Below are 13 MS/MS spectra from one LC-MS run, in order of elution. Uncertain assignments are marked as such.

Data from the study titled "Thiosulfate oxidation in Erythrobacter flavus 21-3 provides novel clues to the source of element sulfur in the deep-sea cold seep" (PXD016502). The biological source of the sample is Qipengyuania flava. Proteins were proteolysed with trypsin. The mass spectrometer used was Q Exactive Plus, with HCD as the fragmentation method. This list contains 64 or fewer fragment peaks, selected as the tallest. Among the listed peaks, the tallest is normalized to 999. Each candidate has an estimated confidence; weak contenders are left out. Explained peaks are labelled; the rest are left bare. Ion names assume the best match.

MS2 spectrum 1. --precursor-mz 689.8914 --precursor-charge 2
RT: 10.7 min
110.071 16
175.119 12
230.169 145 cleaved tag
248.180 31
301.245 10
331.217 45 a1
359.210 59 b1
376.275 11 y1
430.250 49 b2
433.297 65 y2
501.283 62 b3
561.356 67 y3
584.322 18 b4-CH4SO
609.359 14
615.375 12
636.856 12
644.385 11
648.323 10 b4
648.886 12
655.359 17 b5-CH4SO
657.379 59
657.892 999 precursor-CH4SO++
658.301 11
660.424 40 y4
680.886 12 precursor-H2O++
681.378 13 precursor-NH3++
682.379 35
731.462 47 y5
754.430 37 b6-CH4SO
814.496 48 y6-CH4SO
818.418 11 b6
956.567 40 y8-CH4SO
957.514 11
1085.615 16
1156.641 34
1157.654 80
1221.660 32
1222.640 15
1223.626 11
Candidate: [TMT6plex]-EAAM[Oxidation]AVQGK[TMT6plex]
Conf.: 99%

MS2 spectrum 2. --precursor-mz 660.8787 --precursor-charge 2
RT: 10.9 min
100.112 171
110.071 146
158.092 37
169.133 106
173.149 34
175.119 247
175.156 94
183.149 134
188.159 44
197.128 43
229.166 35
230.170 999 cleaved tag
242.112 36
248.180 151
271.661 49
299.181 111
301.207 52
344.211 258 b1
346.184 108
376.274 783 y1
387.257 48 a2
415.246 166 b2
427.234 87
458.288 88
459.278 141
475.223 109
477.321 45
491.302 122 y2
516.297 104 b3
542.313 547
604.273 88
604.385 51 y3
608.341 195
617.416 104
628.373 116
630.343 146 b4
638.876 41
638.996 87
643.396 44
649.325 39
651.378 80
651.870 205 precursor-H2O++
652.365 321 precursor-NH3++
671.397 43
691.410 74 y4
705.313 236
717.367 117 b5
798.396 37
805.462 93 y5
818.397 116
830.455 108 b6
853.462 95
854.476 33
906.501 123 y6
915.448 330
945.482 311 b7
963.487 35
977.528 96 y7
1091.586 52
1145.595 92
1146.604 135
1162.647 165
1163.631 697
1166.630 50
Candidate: [TMT6plex]-NATNSIDK[TMT6plex]
Conf.: 99%

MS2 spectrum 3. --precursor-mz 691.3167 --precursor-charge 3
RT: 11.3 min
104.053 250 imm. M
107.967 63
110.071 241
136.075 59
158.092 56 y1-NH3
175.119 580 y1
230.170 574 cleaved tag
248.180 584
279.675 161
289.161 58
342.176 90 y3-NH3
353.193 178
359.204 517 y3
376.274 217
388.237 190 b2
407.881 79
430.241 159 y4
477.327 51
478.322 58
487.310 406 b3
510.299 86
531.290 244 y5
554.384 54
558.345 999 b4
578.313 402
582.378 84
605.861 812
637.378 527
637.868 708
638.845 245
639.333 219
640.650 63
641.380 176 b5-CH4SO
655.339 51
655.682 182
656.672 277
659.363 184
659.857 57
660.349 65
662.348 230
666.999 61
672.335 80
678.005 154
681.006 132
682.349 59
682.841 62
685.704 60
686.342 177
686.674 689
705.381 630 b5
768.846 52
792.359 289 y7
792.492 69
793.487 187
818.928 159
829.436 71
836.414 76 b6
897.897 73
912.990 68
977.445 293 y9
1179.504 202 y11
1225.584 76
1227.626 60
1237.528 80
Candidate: [TMT6plex]-GTVAM[Oxidation]MGN[Deamidated]SGQTC[Carbamidomethyl]TAPSR
Conf.: 90%

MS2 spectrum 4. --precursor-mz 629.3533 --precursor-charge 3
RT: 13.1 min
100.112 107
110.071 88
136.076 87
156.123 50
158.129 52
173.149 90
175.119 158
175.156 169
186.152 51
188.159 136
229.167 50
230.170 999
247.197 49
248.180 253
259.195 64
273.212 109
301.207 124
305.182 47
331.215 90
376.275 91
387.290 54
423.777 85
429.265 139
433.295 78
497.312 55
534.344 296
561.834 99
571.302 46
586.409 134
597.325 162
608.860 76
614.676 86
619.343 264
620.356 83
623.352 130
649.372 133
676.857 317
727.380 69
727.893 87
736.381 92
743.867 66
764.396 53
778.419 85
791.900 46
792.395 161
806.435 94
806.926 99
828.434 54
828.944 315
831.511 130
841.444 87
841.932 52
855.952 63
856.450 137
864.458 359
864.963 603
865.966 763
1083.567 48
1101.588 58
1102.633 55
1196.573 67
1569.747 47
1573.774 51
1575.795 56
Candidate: none found

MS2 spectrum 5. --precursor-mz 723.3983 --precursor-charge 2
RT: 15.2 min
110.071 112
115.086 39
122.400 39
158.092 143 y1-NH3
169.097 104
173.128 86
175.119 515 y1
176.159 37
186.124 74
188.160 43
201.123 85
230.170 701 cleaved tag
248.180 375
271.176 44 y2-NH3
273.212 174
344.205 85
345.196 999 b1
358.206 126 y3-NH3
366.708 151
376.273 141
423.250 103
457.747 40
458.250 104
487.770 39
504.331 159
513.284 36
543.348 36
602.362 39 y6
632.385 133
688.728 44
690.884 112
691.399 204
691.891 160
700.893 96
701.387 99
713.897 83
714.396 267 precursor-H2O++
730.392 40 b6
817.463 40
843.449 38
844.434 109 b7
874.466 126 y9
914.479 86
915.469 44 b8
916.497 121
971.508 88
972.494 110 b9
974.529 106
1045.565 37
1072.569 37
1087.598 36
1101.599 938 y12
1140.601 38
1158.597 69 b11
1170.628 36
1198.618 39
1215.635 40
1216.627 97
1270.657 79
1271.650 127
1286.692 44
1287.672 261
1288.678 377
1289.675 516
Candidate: [TMT6plex]-N[Deamidated]GGIGTNAGVSIR
Conf.: 99%

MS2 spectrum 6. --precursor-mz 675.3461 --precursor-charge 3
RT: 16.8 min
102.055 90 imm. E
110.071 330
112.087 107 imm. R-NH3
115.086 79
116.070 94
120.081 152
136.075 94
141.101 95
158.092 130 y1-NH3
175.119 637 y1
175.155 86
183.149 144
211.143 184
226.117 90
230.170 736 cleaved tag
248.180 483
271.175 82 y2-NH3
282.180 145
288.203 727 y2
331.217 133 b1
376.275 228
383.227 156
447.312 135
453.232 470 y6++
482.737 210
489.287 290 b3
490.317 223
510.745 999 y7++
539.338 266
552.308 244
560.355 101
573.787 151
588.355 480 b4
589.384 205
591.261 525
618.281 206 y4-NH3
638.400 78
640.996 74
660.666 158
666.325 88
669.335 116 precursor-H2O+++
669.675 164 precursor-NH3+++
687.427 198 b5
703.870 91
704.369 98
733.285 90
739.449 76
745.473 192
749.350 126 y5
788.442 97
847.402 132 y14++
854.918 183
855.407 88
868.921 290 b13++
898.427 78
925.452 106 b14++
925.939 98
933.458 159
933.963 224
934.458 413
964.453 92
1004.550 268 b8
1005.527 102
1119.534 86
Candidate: [TMT6plex]-TGTVVTTDDRNW[Dioxidation]ELR
Conf.: 85%

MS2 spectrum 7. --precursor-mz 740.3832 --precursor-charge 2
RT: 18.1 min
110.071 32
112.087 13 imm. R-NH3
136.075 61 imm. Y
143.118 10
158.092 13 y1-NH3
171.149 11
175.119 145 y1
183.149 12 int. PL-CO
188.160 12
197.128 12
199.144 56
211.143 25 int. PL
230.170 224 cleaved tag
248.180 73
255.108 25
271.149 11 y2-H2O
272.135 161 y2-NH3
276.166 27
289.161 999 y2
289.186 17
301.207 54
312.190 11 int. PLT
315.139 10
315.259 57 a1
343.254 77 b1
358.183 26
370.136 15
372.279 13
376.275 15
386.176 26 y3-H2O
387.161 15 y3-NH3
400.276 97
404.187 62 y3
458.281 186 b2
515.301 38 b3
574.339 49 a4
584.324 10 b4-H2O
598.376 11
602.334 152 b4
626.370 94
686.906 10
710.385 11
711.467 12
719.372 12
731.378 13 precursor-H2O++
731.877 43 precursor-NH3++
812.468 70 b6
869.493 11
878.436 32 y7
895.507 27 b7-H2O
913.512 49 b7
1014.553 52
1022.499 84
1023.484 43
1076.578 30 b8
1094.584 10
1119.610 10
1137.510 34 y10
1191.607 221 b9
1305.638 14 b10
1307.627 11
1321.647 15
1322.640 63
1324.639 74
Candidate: [TMT6plex]-IDGSPLTYN[Deamidated]NR
Conf.: 99%

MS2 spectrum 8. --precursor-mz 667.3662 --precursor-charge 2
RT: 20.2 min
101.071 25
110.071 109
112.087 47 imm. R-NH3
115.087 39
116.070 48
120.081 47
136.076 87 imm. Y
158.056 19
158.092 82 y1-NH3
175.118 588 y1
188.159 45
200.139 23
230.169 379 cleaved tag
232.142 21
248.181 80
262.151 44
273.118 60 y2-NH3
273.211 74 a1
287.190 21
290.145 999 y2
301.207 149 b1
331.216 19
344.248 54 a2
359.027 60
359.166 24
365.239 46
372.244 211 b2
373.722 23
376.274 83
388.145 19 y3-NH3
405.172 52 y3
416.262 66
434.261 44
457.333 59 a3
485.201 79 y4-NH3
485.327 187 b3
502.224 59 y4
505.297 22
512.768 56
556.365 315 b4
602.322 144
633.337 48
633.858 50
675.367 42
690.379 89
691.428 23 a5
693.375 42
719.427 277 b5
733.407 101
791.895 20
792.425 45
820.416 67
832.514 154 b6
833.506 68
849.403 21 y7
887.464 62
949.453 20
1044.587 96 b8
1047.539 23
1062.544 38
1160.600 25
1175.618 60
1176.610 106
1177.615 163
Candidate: [TMT6plex]-AAIAYLPN[Deamidated]DR
Conf.: 99%

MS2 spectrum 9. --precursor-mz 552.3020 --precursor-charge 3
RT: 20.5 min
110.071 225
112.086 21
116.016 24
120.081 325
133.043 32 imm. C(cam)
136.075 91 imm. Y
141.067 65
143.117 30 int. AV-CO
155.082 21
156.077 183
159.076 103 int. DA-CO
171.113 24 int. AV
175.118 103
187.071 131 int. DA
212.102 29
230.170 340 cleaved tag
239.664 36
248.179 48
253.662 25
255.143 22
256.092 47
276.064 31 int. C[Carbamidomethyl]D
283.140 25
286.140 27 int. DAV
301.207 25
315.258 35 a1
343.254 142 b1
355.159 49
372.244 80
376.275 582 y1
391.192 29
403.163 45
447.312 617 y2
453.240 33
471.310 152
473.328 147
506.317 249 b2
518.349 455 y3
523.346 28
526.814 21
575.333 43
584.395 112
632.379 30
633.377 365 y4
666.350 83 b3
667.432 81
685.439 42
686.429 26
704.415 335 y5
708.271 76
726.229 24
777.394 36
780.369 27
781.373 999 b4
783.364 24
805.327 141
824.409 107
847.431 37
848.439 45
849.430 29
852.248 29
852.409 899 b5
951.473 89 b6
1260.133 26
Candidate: [TMT6plex]-LYC[Carbamidomethyl]DAVAN[Deamidated]AAK[TMT6plex]
Conf.: 90%

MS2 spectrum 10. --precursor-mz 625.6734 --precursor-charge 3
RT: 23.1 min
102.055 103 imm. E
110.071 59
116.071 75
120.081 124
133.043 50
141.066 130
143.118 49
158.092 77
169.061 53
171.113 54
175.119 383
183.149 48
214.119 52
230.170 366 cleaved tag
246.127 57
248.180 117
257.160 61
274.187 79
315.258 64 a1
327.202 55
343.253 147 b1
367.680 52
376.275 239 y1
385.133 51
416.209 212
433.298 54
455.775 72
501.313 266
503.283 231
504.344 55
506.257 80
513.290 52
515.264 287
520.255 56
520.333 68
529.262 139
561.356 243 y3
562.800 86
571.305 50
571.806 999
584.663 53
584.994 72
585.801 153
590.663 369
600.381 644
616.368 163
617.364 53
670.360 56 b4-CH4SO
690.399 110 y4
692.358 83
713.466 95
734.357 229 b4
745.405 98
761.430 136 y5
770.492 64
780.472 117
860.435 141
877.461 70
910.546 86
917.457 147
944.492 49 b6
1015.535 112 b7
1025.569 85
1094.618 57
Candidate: [TMT6plex]-LEM[Oxidation]DPLAVAEGQK[TMT6plex]
Conf.: 90%

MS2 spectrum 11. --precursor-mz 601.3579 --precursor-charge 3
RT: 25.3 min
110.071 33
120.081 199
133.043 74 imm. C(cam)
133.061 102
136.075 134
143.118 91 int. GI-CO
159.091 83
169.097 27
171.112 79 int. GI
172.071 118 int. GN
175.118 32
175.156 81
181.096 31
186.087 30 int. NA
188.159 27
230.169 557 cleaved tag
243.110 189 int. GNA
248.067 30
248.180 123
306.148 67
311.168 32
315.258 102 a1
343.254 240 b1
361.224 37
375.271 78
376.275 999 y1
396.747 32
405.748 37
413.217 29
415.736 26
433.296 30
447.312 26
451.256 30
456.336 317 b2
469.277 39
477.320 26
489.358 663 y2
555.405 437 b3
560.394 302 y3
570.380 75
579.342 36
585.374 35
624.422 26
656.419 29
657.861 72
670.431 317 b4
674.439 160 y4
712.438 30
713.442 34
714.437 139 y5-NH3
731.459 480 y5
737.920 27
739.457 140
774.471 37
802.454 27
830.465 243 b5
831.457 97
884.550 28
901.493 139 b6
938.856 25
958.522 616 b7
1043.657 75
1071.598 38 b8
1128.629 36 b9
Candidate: [TMT6plex]-ILVN[Deamidated]C[Carbamidomethyl]AGIGNAIK[TMT6plex]
Conf.: 99%

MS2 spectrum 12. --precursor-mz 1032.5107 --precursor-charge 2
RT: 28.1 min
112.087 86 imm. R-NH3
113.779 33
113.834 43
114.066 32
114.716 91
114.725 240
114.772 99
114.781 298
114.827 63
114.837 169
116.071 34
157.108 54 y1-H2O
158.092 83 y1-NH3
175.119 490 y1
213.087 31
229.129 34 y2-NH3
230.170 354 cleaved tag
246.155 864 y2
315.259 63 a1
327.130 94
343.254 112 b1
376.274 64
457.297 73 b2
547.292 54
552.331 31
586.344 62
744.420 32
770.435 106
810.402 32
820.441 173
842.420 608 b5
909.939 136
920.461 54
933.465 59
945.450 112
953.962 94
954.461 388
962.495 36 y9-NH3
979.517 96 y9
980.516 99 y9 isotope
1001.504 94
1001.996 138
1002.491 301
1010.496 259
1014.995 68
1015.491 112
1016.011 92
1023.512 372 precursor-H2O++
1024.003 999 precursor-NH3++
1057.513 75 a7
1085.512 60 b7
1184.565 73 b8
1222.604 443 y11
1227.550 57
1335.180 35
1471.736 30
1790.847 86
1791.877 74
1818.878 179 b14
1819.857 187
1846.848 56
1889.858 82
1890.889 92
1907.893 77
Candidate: [TMT6plex]-LNTFDNEVYGLTAEAR plus a sodium ion in place of a proton (+21.982 Da), site not determined
Conf.: 90%

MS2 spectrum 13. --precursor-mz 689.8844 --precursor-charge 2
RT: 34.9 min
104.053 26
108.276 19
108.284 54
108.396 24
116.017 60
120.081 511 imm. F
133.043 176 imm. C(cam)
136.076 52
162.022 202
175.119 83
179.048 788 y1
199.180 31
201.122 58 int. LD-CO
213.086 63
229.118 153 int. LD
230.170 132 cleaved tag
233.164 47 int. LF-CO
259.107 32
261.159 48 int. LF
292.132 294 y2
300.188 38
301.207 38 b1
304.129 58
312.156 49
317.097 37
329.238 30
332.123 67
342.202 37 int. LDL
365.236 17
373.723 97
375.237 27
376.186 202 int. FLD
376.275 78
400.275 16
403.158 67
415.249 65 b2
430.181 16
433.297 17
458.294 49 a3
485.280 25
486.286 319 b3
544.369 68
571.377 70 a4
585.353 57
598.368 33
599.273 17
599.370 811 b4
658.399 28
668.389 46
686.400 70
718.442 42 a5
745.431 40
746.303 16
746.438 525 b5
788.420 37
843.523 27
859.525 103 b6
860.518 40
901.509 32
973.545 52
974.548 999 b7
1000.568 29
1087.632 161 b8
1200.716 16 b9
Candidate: [TMT6plex]-ANALFLDLLC[Carbamidomethyl]
Conf.: 99%